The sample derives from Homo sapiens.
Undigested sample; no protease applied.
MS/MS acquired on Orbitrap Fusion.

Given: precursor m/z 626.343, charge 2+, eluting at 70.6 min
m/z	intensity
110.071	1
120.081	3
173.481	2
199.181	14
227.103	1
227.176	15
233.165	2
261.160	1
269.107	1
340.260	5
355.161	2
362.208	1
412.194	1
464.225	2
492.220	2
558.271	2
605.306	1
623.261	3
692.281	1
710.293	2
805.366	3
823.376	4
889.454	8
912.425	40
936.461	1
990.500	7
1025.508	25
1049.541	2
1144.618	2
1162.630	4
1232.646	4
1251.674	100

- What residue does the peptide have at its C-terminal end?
  The residue is alanine (A).

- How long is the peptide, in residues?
  It contains 11 residues.

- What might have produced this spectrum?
  LILPEQHMSLA 99%

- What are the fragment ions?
  imm H	110.071
a2	199.181
int PE	227.103
b2	227.176
int HM	269.107
b3	340.260
int PEQ	355.161
int PEQH	492.220
y5	558.271
int PEQHM	623.261
int PEQHMS	710.293
y8	912.425
y9	1025.508
b9	1049.541
b10-H2O	1144.618
b10	1162.630
parent	1251.674

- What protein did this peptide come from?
  Ankyrin repeat and KH domain-containing protein 1 (ANKHD1, Q8IWZ3), residues 1559 to 1569.